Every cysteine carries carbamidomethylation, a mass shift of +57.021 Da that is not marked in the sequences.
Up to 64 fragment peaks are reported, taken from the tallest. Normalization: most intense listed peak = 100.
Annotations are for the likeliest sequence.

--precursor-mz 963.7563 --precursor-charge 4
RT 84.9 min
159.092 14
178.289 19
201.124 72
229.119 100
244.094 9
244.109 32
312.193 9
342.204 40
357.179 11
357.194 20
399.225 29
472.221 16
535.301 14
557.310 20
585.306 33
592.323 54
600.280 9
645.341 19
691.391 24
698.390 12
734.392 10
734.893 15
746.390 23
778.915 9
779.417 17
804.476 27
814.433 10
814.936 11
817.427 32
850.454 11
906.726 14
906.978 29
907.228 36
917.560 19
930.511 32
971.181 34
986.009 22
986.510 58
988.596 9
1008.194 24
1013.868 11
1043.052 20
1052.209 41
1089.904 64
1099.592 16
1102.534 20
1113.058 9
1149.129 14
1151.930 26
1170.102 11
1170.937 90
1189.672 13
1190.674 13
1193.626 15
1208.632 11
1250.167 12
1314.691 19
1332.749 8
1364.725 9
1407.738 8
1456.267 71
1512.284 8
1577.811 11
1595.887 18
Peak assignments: 645.341: y7+; 746.390: y8+; 817.427: y9+; 930.511: y10+; 1595.887: y16+; 1193.626: y23++; 1250.167: y24++; 1314.691: y25++; 1407.738: y27++; 1456.267: y28++; 971.181: y28+++; 1013.868: y29+++; 1577.811: y30++; 1052.209: y30+++; 1089.904: y31+++; 1151.930: y32+++; 1170.937: y33+++; 1208.632: y34+++; 906.726: y34++++; 229.119: b2+; 342.204: b3+; 399.225: b4+; 585.306: b5+; 698.390: b6+; 201.124: a2+; 557.310: a5+; 244.094: int(DQ); 244.109: int(GW); 357.179: int(IDQ); 357.194: int(IGW); 472.221: int(GWID); 159.092: imm(W); 906.978: y34++++ isotope; 907.228: y34++++ 2nd isotope
Possible sequences:
#1 DLIGWIDQPSVELSNALMHHPDINLILATGGPGMVK | fairly high
Chemical formula: C172H275N45O51S2
Calculated mass: 3850.9750 Da
Error: +5.5 ppm
Protein: Bifunctional aldehyde-alcohol dehydrogenase AdhE (adhE, P0A9Q8)
Location: 165-200
Taxon: Escherichia coli
Observed mass: 3850.996 Da

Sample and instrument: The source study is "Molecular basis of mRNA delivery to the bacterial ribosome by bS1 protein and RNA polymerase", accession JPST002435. Sample organism: Escherichia coli. Proteolysis was carried out with trypsin. Note that the data were acquired on Orbitrap Fusion Lumos with HCD fragmentation.